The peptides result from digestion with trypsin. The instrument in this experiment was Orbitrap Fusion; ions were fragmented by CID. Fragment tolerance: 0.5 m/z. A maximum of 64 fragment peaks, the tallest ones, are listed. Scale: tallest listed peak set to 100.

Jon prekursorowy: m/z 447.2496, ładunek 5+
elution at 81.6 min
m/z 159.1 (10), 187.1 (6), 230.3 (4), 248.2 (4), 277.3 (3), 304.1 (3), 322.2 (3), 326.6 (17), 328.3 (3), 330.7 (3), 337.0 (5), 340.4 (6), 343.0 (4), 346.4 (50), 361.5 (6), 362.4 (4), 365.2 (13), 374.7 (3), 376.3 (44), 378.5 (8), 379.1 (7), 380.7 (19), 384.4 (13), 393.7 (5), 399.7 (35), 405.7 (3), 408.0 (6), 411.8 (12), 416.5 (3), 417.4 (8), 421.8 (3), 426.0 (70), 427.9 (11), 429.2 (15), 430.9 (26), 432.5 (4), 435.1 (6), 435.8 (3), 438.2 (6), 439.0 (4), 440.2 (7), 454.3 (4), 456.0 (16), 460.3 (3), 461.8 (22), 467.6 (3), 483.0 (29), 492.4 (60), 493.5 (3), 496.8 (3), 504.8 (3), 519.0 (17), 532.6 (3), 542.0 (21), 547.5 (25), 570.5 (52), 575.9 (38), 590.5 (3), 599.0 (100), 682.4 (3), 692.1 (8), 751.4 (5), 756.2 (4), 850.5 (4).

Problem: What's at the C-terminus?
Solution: Arginine, written R.

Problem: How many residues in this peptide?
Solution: The peptide is 18 residues long.

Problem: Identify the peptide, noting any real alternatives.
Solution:
1. [TMT6plex]-HTIAVVWGGVNIPHSPYR: confident

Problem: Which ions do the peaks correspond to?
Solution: imm. W = 159.1 | b4^2 = 326.6 | b5^2 = 376.3 | y10^3 = 380.7 | y11^3 = 399.7 | b6^2 = 426.0 | a2 = 440.2 | y12^3 = 461.8 | y8^2 = 492.4 | b7^2 = 519.0 | y9^2 = 542.0 | b8^2 = 547.5 | y10^2 = 570.5 | b9^2 = 575.9 | y11^2 = 599.0 | b11^2 = 682.4 | y12^2 = 692.1 | b5 = 751.4 | b6 = 850.5

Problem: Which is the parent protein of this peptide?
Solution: Filamin-B (FLNB, O75369), residues 716 to 733.

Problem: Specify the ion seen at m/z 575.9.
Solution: Ion: b9^2. m/z: 575.9. Corresponds to the first 9 residues (HTIAVVWGG), charge 2+.

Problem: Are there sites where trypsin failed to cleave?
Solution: Zero missed sites.

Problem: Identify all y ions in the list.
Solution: y8, y9, y10, y11 and y12.